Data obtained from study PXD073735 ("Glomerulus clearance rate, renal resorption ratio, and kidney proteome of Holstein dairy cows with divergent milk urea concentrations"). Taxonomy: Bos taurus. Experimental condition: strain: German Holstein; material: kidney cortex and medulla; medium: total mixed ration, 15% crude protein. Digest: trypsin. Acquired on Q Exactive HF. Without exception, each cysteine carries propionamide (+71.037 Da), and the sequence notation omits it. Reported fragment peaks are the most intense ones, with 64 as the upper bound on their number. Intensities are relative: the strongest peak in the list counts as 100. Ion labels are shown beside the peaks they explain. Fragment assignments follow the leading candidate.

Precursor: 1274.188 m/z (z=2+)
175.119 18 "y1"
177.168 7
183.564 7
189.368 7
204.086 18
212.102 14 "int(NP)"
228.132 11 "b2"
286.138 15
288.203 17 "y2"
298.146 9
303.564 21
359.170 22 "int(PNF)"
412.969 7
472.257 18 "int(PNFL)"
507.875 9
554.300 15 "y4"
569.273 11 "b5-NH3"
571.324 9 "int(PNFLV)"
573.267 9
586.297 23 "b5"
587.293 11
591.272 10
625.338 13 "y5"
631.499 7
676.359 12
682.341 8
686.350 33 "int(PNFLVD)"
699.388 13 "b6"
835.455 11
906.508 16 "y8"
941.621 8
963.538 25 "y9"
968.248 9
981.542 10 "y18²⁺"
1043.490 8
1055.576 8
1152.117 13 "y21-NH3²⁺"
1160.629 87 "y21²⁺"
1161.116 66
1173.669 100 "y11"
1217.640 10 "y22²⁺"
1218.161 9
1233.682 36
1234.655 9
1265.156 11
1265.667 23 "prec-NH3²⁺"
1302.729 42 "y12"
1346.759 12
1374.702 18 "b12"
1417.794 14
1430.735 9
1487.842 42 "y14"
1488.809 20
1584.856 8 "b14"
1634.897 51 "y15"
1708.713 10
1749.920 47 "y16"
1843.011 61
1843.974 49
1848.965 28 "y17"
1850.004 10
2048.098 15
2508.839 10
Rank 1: LNPNFLVDFGKEPLGPALAHELR
Match confidence: 99%
Intensity explained: 58%
Bonds covered: 15 of 22
Protein: Methanethiol oxidase (SELENBP1, Q2KJ32)
Position in protein: 438-460
Species: Bos taurus
Precursor neutral mass: 2546.361 Da
Likely also present: GVEITGFPEAQALGLEVFQAGTALK, 2+, precursor 1273.69. Ions: 286.138 (b3), 1233.682 (y12), 1346.759 (y13), 1417.794 (y14)